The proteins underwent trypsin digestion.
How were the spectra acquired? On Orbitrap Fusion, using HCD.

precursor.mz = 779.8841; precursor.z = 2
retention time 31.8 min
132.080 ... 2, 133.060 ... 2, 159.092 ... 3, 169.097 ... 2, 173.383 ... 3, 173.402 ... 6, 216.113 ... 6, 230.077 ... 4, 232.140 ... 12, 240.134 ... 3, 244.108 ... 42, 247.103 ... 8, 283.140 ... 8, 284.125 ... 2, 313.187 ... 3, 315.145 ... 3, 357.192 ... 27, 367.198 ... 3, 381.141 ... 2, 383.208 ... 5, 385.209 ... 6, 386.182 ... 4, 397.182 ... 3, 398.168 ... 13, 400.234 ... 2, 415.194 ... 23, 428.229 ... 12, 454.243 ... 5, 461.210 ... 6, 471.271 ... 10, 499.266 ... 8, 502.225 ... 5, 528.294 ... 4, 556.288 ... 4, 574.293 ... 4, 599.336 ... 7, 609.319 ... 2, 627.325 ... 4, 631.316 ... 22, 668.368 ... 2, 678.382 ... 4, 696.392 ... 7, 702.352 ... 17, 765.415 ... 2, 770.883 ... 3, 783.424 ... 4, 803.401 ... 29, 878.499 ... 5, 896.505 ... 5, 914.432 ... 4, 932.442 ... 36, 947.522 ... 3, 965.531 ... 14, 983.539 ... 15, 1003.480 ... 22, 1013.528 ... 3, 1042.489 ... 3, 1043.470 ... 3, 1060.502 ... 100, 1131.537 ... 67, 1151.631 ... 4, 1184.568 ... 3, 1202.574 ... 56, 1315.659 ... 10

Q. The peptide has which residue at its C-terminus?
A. R = arginine.

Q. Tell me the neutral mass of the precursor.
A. Take the m/z, subtract 1.00728, multiply what remains by 2, and you get 1557.754 Da.

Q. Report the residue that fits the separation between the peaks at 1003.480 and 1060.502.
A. Observed 57.022, residue mass 57.021, matched to glycine (G).

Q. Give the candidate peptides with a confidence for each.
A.
- GWLAAGAETAGLNDGR, probability 0.99

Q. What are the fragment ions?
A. 159.09 imm. W, 216.11 a2, 230.08 ND internal, 232.14 y2, 244.11 b2, 313.19 LAAG internal, 357.19 b3, 400.23 a4, 428.23 b4, 461.21 y4, 471.27 a5, 499.27 b5, 528.29 a6, 556.29 b6, 574.29 y5, 609.32 b7-H2O, 627.33 b7, 631.32 y6, 702.35 y7, 770.88 precursor-H2O^2+, 803.40 y8, 914.43 y9-H2O, 932.44 y9, 1003.48 y10, 1042.49 y11-H2O, 1043.47 y11-NH3, 1060.50 y11, 1131.54 y12, 1184.57 y13-H2O, 1202.57 y13, 1315.66 y14